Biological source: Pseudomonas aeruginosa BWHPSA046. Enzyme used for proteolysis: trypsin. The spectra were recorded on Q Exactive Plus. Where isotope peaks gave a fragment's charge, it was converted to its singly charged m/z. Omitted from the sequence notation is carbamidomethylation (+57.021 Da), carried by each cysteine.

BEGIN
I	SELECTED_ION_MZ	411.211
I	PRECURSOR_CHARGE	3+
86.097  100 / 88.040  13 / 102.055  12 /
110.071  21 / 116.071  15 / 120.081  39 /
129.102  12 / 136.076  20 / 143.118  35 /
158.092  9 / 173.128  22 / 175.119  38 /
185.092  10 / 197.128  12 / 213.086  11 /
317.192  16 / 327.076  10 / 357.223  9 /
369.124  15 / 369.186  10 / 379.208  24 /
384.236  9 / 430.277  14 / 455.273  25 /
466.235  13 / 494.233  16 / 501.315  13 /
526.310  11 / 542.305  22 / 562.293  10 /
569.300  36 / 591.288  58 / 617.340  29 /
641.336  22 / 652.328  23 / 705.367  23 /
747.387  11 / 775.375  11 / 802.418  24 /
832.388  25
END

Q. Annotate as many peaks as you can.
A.
  175.119 y1+ +R
  379.208 y3+ +FG
  494.233 y4+ +D
  591.288 y5+ +P
  384.236 b3+ +RLN
  455.273 b4+ +A
  526.310 b5+ +A
  641.336 b6+ +D
  158.092 y1-NH3+
  185.092 int. DP-CO
  213.086 int. DP
  86.097 imm(L/I)
  88.040 imm(D)
  120.081 imm(F)

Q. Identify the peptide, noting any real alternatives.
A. RLNAADPDFGR
Probability: 99%
Close rivals: nothing close

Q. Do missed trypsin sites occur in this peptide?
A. Cleavage was missed after R1, for a total of 1.

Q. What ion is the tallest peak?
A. It is imm(L/I) at m/z 86.097: the immonium ion of leucine or isoleucine.

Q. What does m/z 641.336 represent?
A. m/z 641.336 is due to b6+, that is, the first 6 residues (RLNAAD), charge 1+.

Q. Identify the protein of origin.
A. Histidinol dehydrogenase (hisD, Q9HVW9), residues 9 to 19.